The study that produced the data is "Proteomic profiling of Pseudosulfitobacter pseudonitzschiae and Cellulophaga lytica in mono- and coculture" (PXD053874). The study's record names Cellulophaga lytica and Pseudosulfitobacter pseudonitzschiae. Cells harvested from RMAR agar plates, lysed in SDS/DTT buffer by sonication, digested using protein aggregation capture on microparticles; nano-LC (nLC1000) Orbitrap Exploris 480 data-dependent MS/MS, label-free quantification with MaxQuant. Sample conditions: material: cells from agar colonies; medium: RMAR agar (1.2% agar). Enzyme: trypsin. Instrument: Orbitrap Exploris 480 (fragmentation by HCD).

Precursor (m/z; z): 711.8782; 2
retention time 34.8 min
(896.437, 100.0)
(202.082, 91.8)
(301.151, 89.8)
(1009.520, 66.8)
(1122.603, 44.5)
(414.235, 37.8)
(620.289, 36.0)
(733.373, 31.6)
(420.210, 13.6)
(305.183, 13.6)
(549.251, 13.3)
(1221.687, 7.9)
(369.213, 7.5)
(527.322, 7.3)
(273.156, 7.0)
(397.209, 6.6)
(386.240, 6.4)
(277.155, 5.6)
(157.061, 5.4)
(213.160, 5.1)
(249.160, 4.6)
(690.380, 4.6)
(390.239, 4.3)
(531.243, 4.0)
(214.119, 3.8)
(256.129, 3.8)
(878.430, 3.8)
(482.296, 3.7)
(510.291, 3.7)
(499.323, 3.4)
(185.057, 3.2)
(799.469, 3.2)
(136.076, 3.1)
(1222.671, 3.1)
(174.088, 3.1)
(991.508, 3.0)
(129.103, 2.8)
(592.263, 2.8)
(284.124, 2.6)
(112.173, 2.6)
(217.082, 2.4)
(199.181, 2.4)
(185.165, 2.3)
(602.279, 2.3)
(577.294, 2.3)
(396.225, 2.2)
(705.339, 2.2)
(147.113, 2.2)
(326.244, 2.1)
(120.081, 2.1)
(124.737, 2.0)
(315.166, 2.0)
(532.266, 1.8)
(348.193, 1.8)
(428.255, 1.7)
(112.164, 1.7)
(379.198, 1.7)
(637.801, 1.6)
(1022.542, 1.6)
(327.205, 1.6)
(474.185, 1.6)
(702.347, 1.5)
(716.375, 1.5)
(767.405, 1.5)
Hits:
  SNVLIYIAEDGTK: 99%
Mods: none
Molecular formula: C63H103N15O22
Precursor mass error: +1.1 ppm
Matched intensity: 90%
Bond coverage: 10 of 12
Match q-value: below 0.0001
Species: Cellulophaga lytica
Fragment ions:
896.437: y8
202.082: b2
301.151: b3
1009.520: y9
1122.603: y10
414.235: b4
620.289: y6
733.373: y7
420.210: y4
305.183: y3
549.251: y5
527.322: b5
273.156: a3
397.209: b4-NH3
386.240: a4
277.155: int. IY
213.160: int. VL
249.160: int. IY-CO
690.380: b6
390.239: int. LIY
531.243: y5-H2O
214.119: int. NV
878.430: y8-H2O
510.291: b5-NH3
499.323: a5
185.057: b2-NH3
136.076: Y immonium
174.088: a2
991.508: y9-H2O
129.103: y1-H2O
284.124: b3-NH3
185.165: int. VL-CO
602.279: y6-H2O
396.225: b4-H2O
147.113: y1
326.244: int. VLI
348.193: int. YIA
327.205: int. NVL